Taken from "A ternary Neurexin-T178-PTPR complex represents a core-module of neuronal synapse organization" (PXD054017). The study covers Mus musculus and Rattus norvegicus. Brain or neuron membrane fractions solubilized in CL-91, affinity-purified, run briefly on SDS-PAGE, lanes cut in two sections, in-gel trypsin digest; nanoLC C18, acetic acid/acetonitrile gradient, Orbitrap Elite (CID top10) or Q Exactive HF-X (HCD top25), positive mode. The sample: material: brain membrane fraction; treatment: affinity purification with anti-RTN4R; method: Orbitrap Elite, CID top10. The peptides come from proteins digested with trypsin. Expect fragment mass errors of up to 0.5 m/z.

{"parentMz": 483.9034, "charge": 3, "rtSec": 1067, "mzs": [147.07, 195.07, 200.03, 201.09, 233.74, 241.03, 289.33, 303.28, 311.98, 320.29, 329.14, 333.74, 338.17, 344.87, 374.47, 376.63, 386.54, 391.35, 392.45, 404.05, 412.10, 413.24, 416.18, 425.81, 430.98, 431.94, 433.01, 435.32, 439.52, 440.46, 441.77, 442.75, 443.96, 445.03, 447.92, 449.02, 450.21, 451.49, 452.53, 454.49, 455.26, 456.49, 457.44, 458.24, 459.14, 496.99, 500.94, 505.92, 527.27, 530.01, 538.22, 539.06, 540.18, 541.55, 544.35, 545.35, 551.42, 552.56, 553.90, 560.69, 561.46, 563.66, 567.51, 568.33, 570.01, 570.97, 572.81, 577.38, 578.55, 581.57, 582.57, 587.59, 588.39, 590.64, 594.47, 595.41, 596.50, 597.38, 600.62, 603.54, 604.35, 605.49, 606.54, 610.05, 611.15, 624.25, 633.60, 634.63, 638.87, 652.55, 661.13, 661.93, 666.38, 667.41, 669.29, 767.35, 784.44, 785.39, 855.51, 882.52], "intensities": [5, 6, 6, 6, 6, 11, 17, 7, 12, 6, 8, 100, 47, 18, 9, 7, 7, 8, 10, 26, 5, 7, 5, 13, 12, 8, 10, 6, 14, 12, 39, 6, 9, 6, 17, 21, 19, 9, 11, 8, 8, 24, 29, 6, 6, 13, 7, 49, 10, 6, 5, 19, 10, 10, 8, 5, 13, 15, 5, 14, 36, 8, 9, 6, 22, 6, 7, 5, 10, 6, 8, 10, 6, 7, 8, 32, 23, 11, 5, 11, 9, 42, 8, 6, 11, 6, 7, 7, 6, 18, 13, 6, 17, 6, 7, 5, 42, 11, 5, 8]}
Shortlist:
  (-17.03)-QEAQKTDAEYRK | 99%
Modified residues: cyclisation to pyroglutamate on the N-terminus
Chemical formula: C61H96N18O23
Theoretical neutral mass: 1448.6896 Da
Precursor mass error: -0.8 ppm
Intensity explained: 34%
Neutral mass: 1448.688 Da
Assigned peaks:
y1+	147.07
b2+	241.03
y2+	303.28
y5++	333.74
y6++	391.35
y7++	441.77
y8++	505.92
y9++	570.01
y4-H2O+	577.38
y4+	595.41
y10++	605.49
b11++	652.55
y5+	666.38
y5+ M+1	667.41
b6+	669.29
b7+	784.44
b7+ M+1	785.39
b8+	855.51
y7+	882.52